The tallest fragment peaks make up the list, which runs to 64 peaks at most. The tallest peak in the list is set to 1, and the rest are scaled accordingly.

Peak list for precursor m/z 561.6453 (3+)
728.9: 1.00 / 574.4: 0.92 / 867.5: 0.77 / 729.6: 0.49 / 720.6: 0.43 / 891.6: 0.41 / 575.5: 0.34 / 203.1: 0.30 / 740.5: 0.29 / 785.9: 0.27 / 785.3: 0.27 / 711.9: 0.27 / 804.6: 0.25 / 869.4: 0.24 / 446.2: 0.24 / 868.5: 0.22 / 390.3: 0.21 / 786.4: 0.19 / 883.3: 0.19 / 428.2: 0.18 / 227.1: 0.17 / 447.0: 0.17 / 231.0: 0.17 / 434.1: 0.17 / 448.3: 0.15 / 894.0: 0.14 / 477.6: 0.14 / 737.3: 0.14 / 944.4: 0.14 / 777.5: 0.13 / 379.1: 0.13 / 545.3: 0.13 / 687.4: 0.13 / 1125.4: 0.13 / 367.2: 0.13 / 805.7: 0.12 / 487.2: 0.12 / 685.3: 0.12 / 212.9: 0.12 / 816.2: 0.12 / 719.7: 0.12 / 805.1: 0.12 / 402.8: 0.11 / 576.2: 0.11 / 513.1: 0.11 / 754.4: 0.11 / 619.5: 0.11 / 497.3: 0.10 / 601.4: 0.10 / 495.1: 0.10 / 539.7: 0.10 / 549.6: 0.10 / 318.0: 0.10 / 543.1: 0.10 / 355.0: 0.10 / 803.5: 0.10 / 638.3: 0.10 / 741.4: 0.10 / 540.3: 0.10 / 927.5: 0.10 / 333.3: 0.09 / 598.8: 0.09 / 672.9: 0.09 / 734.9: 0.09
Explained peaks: 333.3 y2 +WK, 390.3 y3 +G, 574.4 y5 +PS, 944.4 y8 +QIE, 728.9 y12²⁺, 227.1 b2 +LI, 497.3 b4 +NR, 867.5 b7 +LEQ, 685.3 y6-H2O, 575.5 y5 M+1, 868.5 b7 M+1
Best match: LINRLEQIEPSGWK 0.99
Modifications: none
Elemental formula: C76H123N21O22
Bonds covered: 7 of 13
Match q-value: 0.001
Neutral mass: 1681.914 Da
Order not shown by the fragments: N3-R4, L5-E6, I8-E9, P10-S11, W13-K14

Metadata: Sample species: Arabidopsis thaliana. Digestion enzyme: trypsin. Acquired on Orbitrap Fusion with HCD. MS2 resolution: low (0.5 m/z tolerance).